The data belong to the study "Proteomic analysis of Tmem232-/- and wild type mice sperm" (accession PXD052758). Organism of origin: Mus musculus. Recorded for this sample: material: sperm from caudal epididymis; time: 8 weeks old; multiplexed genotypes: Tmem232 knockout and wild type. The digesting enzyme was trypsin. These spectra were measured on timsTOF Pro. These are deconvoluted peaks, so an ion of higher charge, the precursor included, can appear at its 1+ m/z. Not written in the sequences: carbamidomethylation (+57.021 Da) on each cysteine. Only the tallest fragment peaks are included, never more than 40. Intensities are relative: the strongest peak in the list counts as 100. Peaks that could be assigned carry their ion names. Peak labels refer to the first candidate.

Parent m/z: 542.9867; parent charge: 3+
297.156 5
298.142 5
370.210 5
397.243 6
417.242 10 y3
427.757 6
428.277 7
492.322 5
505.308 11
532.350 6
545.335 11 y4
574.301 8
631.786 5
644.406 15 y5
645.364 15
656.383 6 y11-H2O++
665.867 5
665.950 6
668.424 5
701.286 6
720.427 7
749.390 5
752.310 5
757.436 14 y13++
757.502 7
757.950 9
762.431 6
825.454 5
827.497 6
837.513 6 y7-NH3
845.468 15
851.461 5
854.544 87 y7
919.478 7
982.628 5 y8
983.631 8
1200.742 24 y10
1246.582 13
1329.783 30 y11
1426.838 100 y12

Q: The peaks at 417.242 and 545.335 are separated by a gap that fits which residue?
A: Gap: 128.093 | Match: lysine (K) | Residue mass: 128.095

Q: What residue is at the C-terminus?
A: R (arginine).

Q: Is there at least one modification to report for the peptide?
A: No modifications to list.

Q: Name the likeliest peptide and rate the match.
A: ISPEAFKPLVKLER
Probability: 99%

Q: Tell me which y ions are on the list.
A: y3, y4, y5, y7, y8, y10, y11, y12 and y13.